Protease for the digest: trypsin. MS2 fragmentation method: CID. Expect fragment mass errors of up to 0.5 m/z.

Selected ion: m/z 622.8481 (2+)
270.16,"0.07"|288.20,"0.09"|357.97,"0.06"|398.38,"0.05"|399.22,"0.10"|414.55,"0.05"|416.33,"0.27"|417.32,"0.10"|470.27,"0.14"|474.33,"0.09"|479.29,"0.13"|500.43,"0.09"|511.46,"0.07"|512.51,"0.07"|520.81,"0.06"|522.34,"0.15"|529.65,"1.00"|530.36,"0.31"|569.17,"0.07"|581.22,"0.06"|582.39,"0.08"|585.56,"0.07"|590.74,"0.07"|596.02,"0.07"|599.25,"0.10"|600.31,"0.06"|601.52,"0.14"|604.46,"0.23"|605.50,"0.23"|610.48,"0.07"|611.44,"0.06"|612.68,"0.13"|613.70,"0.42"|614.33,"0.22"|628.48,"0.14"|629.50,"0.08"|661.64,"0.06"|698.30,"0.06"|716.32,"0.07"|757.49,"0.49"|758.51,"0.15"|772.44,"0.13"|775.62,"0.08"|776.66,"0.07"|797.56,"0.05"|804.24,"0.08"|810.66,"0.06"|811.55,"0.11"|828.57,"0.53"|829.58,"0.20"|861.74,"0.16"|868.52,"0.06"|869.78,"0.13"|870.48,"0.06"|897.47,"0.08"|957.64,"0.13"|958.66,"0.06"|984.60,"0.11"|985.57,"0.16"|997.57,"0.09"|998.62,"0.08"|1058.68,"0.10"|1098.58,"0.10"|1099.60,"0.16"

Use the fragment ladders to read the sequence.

Precursor neutral mass is 1243.682 Da (m/z 622.8481, charge state 2+).

Starting from water plus a proton (19.018), the y series reads from the C-terminus:
y(n) 416.33: +397.31 = unidentified residues
y(n) 628.48: +212.15 = tentatively D + P, or L/I + V, order unknown
y(n) 757.49: +129.01 = E
y(n) 828.57: +71.08 = A
y(n) 957.64: +129.07 = E
y(n) 1058.68: +101.04 = T
From the last y ion to the intact peptide (MH+): 186.01 = tentatively W, or A + D, or E + G, or S + V, order unknown

The b-ion series, read from the N-terminus, with a start of 1.007 (one proton):
b(n) 288.20: +287.19 = tentatively M + R, or T + W, order unknown
b(n) 716.32: +428.12 = unidentified residues
b(n) 985.57: +269.25 = tentatively L/I + R, order unknown
b(n) 1098.58: +113.01 = L/I
Spacing between the final b ion and MH+ minus water: 128.10 = K/Q

Across the two ladders, b 716.32 to the complement of y 628.48: 99.10 = V
Across the two ladders, b 716.32 to the complement of y 416.33: 113.05 = L/I
Across the two ladders, b 985.57 to the complement of y 416.33: 156.20 = R

The steps fix (186.01 Da)TEAEVLRL(K/Q), where a mass stands for residues that they leave open. L = Leu or Ile.

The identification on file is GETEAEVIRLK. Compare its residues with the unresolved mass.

Gap 186.01 -> GE (186.064)
The peptide's calculated mass is 1243.677 Da.

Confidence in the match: near certain, 99%
Peak labels:
| m/z | ion |
|---|---|
| 270.16 | b3-H2O |
| 288.20 | b3 |
| 398.38 | y3-H2O |
| 399.22 | b4-H2O |
| 416.33 | y3 |
| 470.27 | b5-H2O |
| 479.29 | y8^2 |
| 511.46 | y4-H2O |
| 529.65 | y9^2 or y4 |
| 599.25 | b6-H2O |
| 610.48 | y5-H2O |
| 613.70 | p-H2O^2 |
| 628.48 | y5 |
| 698.30 | b7-H2O |
| 716.32 | b7 |
| 757.49 | y6 |
| 758.51 | y6 iso1 |
| 810.66 | y7-H2O |
| 828.57 | y7 |
| 829.58 | y7 iso1 |
| 957.64 | y8 |
| 958.66 | y8 iso1 |
| 985.57 | b9 |
| 1058.68 | y9 |
| 1098.58 | b10 |